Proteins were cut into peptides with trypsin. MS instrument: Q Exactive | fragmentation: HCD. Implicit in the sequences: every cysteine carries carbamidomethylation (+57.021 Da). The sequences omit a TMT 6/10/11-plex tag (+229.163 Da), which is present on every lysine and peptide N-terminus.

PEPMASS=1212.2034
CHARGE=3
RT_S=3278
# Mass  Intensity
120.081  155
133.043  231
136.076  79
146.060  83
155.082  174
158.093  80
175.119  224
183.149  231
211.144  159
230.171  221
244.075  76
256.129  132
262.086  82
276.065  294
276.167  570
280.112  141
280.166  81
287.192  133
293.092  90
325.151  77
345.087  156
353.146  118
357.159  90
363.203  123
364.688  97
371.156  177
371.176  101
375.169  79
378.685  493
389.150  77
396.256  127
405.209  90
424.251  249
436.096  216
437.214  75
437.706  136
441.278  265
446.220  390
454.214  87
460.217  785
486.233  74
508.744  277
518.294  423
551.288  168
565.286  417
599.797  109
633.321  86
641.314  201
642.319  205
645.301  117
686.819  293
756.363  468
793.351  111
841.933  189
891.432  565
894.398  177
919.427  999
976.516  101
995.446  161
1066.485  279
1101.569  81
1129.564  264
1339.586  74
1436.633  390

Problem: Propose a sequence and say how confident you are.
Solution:
#1 GHW[Dioxidation]NYPLCTLCDCFLPGTDATTCDLETR, probability 90%

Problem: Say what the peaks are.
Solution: y1 (175.119), y2 (276.167), y3 (405.209), y4 (518.294), y5 (633.321), y6 (793.351), y7 (894.398), y8 (995.446), y9 (1066.485), y12 (1339.586), y13 (1436.633), b1 (287.192), b2 (424.251), b3 (642.319), b4 (756.363), b4^2 (378.685), b5 (919.427), b5^2 (460.217), b6^2 (508.744), b7 (1129.564), b7^2 (565.286), b8^2 (645.301), y1-NH3 (158.093), b9-H2O^2 (686.819), a2 (396.256), a5 (891.432), a7 (1101.569), int(PG) (155.082), int(PL-CO) (183.149), int(PL) (211.144), int(CT-H2O) (244.075), int(PGT) (256.129), int(CT) (262.086), int(CD) (276.065), int(PGTD) (371.156), int(PLC) (371.176), int(NYP) (375.169), int(LCD) (389.150), int(CDC) (436.096), imm F (120.081), imm C(cam) (133.043), imm Y (136.076), intact tag (230.171)